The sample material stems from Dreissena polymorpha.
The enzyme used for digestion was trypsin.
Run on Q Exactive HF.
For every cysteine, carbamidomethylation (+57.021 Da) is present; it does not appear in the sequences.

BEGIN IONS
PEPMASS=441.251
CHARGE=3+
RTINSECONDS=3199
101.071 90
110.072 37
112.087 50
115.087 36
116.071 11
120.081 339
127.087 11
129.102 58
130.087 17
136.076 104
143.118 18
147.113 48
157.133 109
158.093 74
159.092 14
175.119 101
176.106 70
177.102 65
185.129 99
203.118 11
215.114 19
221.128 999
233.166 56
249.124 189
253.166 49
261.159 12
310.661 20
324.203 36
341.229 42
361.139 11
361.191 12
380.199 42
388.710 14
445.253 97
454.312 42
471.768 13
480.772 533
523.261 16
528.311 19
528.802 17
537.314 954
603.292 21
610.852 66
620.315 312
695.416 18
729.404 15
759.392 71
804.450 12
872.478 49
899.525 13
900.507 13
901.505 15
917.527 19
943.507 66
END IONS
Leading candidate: TFIAIRPSGFGR
Confidence: confident, 99%
PTMs: none | Elemental formula: C61H96N18O15 | Matched intensity: 84% | Taxon: Dreissena polymorpha | Observed mass: 1320.731 Da | Residues whose order the peaks leave open: S8-G11
Matched peaks:
- 221.128: a2
- 537.314: y10^2+
- 480.772: y9^2+
- 120.081: Imm-F
- 620.315: y6
- 249.124: b2
- 157.133: int. IA-CO
- 175.119: y1
- 185.129: int. IA
- 445.253: y8^2+
- 158.093: y1-NH3
- 759.392: y7-NH3
- 610.852: y11^2+
- 943.507: y9-NH3
- 233.166: int. FI-CO
- 112.087: Imm-R-NH3
- 872.478: y8-NH3
- 341.229: int. AIR
- 380.199: y7-NH3^2+
- 454.312: int. IAIR
- 603.292: y6-NH3
- 310.661: y6^2+
- 215.114: y2-NH3
- 528.802: y10-NH3^2+
- 523.261: y5
- 388.710: y7^2+
- 471.768: y9-H2O^2+
- 261.159: int. FI